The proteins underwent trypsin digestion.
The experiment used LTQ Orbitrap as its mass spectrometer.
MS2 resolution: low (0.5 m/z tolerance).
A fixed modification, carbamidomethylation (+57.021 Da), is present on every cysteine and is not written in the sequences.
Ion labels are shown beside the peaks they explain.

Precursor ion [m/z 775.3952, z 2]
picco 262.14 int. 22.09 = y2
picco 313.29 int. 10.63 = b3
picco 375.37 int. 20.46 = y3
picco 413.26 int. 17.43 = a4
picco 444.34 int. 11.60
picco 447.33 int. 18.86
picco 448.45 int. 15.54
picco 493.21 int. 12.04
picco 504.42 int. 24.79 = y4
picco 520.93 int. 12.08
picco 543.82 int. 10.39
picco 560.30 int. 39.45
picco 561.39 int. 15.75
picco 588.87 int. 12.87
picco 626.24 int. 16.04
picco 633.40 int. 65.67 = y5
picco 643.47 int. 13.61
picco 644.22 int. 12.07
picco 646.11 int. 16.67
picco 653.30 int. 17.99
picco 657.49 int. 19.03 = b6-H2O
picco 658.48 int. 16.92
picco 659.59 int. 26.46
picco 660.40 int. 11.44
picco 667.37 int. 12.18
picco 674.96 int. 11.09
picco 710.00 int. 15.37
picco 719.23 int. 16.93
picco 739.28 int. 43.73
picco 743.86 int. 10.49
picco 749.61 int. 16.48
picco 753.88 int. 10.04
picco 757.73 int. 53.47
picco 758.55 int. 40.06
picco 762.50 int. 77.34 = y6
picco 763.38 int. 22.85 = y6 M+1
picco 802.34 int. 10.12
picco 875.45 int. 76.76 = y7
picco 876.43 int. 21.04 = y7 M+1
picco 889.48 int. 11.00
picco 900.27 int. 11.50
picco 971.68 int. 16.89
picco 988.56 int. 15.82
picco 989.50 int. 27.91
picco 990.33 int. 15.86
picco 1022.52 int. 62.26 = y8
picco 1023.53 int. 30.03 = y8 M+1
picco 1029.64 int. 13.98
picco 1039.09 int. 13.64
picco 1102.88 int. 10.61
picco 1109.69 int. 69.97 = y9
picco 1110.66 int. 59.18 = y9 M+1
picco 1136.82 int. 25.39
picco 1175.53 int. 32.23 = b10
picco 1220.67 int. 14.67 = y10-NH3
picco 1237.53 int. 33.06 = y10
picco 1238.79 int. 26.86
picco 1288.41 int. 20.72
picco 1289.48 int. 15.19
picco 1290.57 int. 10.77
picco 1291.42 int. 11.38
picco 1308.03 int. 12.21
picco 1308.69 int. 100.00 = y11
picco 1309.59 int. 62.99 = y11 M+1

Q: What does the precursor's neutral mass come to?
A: Result 1548.776 Da; calc: (m/z − 1.00728) × 2.

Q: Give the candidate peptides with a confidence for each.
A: LQAQSFLEEEISR, very strong, 99%

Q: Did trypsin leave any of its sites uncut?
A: Missed sites: 0.

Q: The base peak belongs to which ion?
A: For m/z 1308.69, the assignment is y11: the last 11 residues (AQSFLEEEISR), charge 1+.

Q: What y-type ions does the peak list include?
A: y2, y3, y4, y5, y6, y7, y8, y9, y10 and y11.

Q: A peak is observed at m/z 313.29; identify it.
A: At m/z 313.29: b3, corresponding to the first 3 residues (LQA), charge 1+.